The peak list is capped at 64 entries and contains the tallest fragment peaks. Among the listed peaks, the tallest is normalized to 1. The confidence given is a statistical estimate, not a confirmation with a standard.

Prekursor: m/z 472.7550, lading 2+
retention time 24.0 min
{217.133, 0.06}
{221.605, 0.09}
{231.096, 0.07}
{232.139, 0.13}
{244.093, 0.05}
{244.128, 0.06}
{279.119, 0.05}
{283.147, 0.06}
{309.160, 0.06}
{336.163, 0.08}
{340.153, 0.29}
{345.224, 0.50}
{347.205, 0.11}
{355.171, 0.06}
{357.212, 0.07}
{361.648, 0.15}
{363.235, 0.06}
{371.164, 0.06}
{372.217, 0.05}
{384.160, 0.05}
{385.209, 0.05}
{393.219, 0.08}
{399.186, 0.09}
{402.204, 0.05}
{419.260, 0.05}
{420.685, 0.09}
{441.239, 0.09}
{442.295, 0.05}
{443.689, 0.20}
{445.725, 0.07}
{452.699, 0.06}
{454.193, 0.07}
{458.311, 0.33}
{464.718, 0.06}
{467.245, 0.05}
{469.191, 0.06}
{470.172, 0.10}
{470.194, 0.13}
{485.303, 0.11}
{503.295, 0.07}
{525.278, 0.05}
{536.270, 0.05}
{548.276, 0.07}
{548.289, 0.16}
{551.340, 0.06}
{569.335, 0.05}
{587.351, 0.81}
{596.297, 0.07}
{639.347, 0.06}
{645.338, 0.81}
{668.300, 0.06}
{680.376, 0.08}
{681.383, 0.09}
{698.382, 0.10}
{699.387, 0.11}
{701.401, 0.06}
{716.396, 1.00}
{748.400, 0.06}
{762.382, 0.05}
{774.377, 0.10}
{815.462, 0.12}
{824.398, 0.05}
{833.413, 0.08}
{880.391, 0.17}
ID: EVEELIGR
Reliability: 99%
Modified residues: none
Elemental formula: C40H69N11O15
Backbone bonds with an ion: 6 of 7
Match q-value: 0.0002
Measured neutral mass: 943.495 Da
Residues whose order the peaks leave open: G7-R8
Matched peaks: 232.139 = y2, 345.224 = y3, 458.311 = y4, 587.351 = y5, 716.396 = y6, 815.462 = y7, 569.335 = y5-H2O, 698.382 = y6-H2O, 340.153 = b3-H2O, 469.191 = b4-H2O

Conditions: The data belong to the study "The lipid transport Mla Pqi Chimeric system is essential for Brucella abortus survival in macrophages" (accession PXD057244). The specimen is from Brucella abortus. Experimental condition: material: cell lysate; extract: Strep-tag affinity pull-down of MpcA (MagStrep XT beads). For digestion, trypsin was used. MS/MS acquired on timsTOF Pro.